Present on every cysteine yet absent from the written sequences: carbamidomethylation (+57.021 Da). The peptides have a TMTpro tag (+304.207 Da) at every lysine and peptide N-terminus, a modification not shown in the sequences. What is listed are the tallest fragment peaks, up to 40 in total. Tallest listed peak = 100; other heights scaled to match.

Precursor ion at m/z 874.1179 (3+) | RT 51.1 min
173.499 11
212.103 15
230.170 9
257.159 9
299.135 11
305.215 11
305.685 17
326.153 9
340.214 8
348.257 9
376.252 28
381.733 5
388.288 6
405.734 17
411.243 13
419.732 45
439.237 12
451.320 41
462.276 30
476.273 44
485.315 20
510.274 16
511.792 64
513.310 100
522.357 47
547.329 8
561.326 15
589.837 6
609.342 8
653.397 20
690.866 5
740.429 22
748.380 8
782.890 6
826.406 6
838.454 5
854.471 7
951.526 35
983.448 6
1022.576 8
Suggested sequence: AHPPMIAVGSDDSSPNSMAK, probability 0.99
Elemental formula: C99[13C]14H184N26[15N]4O36S2; Share of listed intensity explained: 81%; Bonds covered: 15 of 19; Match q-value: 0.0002; Neutral mass: 2619.332 Da; Residues the ladder does not order: P4-M5, S10-D11, S13-P15
Peak labels: 212.103 = int PN, 257.159 = b2^2, 299.135 = int SPN, 305.215 = whole tag, 305.685 = b3^2, 326.153 = int PPM, 348.257 = a1, 376.252 = b1, 419.732 = b5^2, 439.237 = int PPMI, 451.320 = y1, 476.273 = b6^2, 485.315 = a2, 510.274 = int PPMIA, 511.792 = b7^2, 513.310 = b2, 522.357 = y2, 561.326 = b8^2, 589.837 = b9^2, 609.342 = int PPMIAV, 653.397 = y3, 690.866 = b11^2, 740.429 = y4, 748.380 = b12^2, 782.890 = b13-H2O^2, 826.406 = b14-H2O^2, 838.454 = b5, 854.471 = y5, 1022.576 = b7

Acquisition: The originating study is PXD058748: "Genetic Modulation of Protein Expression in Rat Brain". In terms of species, the sample is from Rattus norvegicus. The digestion used trypsin. Setup: Orbitrap Fusion, HCD.